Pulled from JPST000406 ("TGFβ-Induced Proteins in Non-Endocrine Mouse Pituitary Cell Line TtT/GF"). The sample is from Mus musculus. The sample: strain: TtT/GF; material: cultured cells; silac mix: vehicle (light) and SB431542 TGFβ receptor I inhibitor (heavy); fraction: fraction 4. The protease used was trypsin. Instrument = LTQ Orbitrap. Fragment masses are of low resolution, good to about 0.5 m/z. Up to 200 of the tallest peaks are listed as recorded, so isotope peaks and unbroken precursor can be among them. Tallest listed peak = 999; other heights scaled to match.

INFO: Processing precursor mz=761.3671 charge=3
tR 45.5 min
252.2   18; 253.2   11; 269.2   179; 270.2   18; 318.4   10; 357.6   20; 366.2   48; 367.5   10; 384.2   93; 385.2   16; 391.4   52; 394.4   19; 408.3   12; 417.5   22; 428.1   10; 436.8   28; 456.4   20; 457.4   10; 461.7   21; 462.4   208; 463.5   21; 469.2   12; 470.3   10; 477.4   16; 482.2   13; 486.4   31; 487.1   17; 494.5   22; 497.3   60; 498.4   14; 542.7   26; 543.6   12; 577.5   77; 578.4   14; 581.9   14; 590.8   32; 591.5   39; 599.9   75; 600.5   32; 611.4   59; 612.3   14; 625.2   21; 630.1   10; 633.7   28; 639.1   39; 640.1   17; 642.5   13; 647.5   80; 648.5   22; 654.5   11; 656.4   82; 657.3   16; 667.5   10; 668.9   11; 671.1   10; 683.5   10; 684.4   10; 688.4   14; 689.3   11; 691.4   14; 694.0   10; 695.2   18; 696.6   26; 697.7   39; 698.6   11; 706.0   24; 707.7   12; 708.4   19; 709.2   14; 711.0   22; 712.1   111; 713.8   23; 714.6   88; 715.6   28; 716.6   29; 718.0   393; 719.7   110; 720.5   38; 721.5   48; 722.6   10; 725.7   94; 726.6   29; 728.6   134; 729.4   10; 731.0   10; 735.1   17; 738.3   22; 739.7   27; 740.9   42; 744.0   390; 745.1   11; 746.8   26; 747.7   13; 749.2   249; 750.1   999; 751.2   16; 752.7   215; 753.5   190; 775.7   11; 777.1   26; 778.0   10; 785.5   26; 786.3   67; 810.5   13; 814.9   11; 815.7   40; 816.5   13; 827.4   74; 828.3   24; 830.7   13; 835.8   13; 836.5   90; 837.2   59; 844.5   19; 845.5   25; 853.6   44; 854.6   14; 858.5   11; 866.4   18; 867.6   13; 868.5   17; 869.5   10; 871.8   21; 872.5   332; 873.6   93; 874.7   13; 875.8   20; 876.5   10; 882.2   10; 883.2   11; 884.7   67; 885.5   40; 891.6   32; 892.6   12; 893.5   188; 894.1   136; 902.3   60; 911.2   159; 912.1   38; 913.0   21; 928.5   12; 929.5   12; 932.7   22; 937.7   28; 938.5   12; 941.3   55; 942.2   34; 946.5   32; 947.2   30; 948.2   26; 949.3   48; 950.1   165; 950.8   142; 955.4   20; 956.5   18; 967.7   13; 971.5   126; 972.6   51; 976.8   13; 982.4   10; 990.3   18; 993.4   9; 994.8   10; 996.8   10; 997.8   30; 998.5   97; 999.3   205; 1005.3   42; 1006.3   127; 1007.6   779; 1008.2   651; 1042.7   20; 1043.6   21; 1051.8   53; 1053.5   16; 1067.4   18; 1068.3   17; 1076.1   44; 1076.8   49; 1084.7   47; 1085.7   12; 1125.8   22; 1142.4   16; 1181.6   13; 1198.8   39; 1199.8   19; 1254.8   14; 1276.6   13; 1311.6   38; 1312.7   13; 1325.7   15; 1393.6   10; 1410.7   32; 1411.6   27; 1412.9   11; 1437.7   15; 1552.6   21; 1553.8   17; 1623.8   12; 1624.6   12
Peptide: MHDLNTDQENLVGTHDAPIR[+6.0201]
Assignment confidence: secure
PTMs: a heavy SILAC label on R20 | Chemical formula: C88[13C]6H150N30O34S | Mass error: -2.5 ppm | Explained intensity: 40% | Bond coverage: 15 of 19 | Source protein: Mitotic checkpoint protein BUB3 (Bub3, Q9WVA3)
Peak annotations: 391.4 is y3; 462.4 is y4; 577.5 is y5; 714.6 is y6; 872.5 is y8; 971.5 is y9; 1084.7 is y10; 1198.8 is y11; 728.6 is y13 2+; 836.5 is y15 2+; 893.5 is y16 2+; 950.1 is y17 2+; 1007.6 is y18 2+; 1076.1 is y19 2+; 718.0 is y19 3+; 269.2 is b2; 384.2 is b3; 497.3 is b4; 611.4 is b5; 827.4 is b7; 955.4 is b8; 1311.6 is b11; 656.4 is b11 2+; 1410.7 is b12; 706.0 is b12 2+; 853.6 is b15 2+; 911.2 is b16 2+; 946.5 is b17 2+; 998.5 is y18-H2O 2+; 366.2 is b3-H2O; 647.5 is b11-H2O 2+; 725.7 is b13-H2O 2+; 385.2 is b3 isotope; 463.5 is y4 isotope; 498.4 is b4 isotope; 578.4 is y5 isotope; 612.3 is b5 isotope; 715.6 is y6 isotope; 828.3 is b7 isotope; 873.6 is y8 isotope; 972.6 is y9 isotope; 1085.7 is y10 isotope; 1199.8 is y11 isotope; 1312.7 is b11 isotope; 1411.6 is b12 isotope